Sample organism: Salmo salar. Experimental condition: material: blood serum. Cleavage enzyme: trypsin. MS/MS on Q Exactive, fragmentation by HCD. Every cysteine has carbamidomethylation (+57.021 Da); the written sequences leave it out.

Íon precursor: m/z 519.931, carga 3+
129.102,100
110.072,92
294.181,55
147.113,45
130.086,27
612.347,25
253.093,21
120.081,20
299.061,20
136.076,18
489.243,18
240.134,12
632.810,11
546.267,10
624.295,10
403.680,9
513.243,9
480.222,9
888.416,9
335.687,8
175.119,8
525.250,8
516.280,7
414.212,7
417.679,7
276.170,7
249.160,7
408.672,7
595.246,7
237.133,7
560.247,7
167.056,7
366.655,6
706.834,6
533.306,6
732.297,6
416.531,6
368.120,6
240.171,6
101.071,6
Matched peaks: Q immonium (101.07) | H immonium (110.07) | b2-H2O++ (120.08) | y1-H2O (129.10) | y1-NH3 (130.09) | Y immonium (136.08) | y1 (147.11) | internal HV (237.13) | b2-NH3 (240.13) | internal DH (253.09) | y2-H2O (276.17) | y2 (294.18) | b5++ (335.69) | internal DHD (368.12) | internal YLH (414.21) | internal HVQD (480.22) | y8++ (513.24) | b4-NH3 (516.28) | b4 (533.31) | y4 (546.27) | b10-NH3++ (624.30) | b10++ (632.81) | y11-NH3++ (706.83) | y7 (888.42)
Leading candidate: KQYLHVQDHDFK
Match probability: 90%
Calculated monoisotopic mass: 1556.7736 Da
Bonds covered: 5 of 11
Protein match: Complement C3 (LOC106569365, A0A1S3LZ12)
Species: Salmo salar